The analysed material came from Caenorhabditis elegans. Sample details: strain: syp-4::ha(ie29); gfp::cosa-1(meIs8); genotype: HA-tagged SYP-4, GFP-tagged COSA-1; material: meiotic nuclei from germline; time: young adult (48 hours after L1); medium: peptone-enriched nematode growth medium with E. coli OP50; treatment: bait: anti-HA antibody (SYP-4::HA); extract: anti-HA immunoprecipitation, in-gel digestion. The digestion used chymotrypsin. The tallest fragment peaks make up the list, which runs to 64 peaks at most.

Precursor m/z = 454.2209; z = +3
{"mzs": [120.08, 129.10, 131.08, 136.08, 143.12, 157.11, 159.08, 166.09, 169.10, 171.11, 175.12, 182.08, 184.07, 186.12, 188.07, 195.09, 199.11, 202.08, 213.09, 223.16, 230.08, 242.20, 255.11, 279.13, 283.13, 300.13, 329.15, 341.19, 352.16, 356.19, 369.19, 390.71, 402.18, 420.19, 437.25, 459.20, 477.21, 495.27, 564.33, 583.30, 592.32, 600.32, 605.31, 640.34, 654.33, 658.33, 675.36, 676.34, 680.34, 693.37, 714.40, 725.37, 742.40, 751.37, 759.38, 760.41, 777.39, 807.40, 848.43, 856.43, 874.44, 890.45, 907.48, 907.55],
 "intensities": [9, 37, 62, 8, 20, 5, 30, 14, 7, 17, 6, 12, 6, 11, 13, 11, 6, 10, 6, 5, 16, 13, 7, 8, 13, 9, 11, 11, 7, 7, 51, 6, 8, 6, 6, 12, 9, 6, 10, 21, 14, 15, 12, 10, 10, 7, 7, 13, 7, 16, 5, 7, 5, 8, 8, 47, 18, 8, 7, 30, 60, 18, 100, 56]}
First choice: SAVNDPTAKGHTY
Confidence in the match: very high
Other contenders: n/a
Mods: none; Molecular formula: C58H89N17O21; Monoisotopic mass: 1359.6419 Da; Error: -0.8 ppm; Bond coverage: 9 of 12; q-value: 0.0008; Organism: Caenorhabditis elegans; Measured neutral mass: 1359.641 Da; Cleavage: one end was not made by the enzyme
Peaks accounted for: 182.08 y(1); 283.13 y(2); 420.19 y(3); 477.21 y(4); 605.31 y(5); 676.34 y(6); 777.39 y(7); 874.44 y(8); 159.08 b(2); 402.18 y(3)-H2O; 459.20 y(4)-H2O; 658.33 y(6)-H2O; 759.38 y(7)-H2O; 856.43 y(8)-H2O; 131.08 a(2); 329.15 int VND; 592.32 int PTAKGH; 136.08 immonium Y